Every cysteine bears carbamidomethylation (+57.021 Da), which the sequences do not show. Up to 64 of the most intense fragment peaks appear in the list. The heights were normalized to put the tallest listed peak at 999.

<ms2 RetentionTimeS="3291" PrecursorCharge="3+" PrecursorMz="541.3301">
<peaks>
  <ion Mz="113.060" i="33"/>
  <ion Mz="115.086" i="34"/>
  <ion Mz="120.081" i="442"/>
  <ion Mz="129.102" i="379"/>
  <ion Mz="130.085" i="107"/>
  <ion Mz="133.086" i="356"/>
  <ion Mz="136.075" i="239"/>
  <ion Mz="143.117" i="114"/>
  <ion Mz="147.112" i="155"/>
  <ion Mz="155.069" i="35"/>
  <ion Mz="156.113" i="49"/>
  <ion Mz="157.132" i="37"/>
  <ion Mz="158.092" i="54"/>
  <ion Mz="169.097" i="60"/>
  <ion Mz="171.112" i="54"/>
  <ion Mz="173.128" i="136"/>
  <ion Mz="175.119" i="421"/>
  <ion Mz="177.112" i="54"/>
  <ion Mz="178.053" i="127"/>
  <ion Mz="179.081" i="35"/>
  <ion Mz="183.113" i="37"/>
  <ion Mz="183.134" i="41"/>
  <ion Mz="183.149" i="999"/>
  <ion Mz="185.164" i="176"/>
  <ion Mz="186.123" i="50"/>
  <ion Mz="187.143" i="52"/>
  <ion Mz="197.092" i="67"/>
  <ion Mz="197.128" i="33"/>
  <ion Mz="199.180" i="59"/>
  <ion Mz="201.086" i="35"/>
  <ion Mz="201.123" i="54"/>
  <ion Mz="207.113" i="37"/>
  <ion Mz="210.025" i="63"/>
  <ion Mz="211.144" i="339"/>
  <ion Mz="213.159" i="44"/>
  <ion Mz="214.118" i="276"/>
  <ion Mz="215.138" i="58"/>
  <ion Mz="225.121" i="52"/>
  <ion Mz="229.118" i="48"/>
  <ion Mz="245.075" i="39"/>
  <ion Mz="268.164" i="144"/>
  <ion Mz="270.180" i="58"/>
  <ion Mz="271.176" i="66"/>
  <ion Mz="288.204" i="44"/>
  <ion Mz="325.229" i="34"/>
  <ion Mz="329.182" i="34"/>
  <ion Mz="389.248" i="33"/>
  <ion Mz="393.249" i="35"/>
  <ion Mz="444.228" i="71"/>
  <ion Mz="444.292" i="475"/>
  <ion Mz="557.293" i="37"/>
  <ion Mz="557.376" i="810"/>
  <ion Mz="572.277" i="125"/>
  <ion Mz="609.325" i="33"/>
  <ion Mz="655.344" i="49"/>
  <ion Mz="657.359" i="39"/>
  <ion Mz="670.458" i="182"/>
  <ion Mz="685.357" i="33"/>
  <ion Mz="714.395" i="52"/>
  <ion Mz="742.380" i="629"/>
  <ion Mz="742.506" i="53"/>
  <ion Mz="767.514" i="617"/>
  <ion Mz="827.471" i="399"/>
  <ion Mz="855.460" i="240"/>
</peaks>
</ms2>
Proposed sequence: SRAEQLGLPILGVLR [99%]
PTMs: none | Theoretical neutral mass: 1620.9675 Da | Precursor error: +0.6 ppm | Share of listed intensity explained: 44% | Bonds covered: 10 of 14 | Observed mass: 1620.968 Da
Peak labels: 158.09 [b3++] | 175.12 [y1] | 268.16 [int GLP] | 270.18 [int LGV] | 271.18 [y2-NH3] | 288.20 [y2] | 444.29 [y4] | 557.38 [y5] | 572.28 [b5] | 670.46 [y6] | 685.36 [b6] | 742.38 [b7] | 767.51 [y7] | 827.47 [a8] | 855.46 [b8]

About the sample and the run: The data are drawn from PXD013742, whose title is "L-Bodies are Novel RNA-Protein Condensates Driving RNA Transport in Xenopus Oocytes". The specimen is from Xenopus laevis. Sample details: material: oocyte lysate, cross-linked, size-exclusion void-volume fractions; time: stage II oocyte. Proteolysis was carried out with trypsin. The instrument was Q Exactive.